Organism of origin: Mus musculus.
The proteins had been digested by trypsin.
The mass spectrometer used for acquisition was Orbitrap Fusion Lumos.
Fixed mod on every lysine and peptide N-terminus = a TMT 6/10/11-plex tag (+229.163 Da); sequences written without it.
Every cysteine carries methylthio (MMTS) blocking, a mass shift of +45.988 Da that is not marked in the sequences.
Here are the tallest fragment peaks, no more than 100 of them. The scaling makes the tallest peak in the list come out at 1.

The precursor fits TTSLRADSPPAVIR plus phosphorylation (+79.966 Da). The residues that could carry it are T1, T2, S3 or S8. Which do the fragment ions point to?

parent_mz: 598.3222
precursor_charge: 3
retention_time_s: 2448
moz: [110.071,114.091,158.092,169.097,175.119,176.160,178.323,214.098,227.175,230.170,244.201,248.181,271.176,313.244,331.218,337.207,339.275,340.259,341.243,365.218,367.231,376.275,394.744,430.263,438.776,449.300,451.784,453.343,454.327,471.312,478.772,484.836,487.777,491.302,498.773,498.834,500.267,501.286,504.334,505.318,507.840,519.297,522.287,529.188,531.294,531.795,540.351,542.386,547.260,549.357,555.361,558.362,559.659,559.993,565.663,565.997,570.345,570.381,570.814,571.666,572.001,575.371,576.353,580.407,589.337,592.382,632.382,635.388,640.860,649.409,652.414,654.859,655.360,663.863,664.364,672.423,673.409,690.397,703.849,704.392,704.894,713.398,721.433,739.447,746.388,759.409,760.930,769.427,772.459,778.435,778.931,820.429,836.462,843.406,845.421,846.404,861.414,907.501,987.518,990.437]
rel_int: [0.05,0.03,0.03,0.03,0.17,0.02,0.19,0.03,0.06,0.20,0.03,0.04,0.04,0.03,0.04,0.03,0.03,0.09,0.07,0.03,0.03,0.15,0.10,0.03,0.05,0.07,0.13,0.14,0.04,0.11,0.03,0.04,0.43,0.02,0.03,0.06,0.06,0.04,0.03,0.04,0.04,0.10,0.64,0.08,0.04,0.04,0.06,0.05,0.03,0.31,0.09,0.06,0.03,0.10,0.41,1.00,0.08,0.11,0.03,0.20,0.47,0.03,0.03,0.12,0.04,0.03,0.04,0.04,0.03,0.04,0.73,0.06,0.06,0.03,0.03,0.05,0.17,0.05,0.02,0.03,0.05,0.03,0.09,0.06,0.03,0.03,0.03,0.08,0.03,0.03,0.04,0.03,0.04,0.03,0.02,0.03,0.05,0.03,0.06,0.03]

With the modification at S8, the peptide reads TTSLRADS[+79.9663]PPAVIR. For b(5)++ at 394.744, b(7)++ at 487.777 and b(3) at 519.297, S8 gives a match and placement on S3 gives none. For b(5)++ at 394.744, b(7)++ at 487.777 and b(3) at 519.297, S8 gives a match and placement on T2 gives none. The modification must be on S8, not on T1, to fit b(5)++ at 394.744, b(7)++ at 487.777 and b(3) at 519.297.

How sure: 0.99
What each peak is: 652.414 -> y(6) | 522.287 -> b(8)-H3PO4++ | 487.777 -> b(7)++ | 565.663 -> precursor-H3PO4+++ | 230.170 -> whole tag | 175.119 -> y(1) | 394.744 -> b(5)++ | 519.297 -> b(3) | 555.361 -> y(5) | 721.433 -> y(7)-H3PO4 | 655.360 -> b(11)-H3PO4++ isotope | 654.859 -> b(11)-H3PO4++ | 635.388 -> y(6)-NH3 | 836.462 -> y(8)-H3PO4 | 632.382 -> b(4) | 331.218 -> b(1) | 501.286 -> b(3)-H2O | 271.176 -> y(2)-NH3 | 907.501 -> y(9)-H3PO4 | 158.092 -> y(1)-NH3 | 365.218 -> int(PPAV) | 760.930 -> b(13)-H3PO4++ | 570.814 -> b(9)-H3PO4++ | 704.392 -> b(12)-H3PO4++ | 478.772 -> b(7)-H2O++ | 430.263 -> b(6)++ | 491.302 -> a(3) | 703.849 -> b(11)++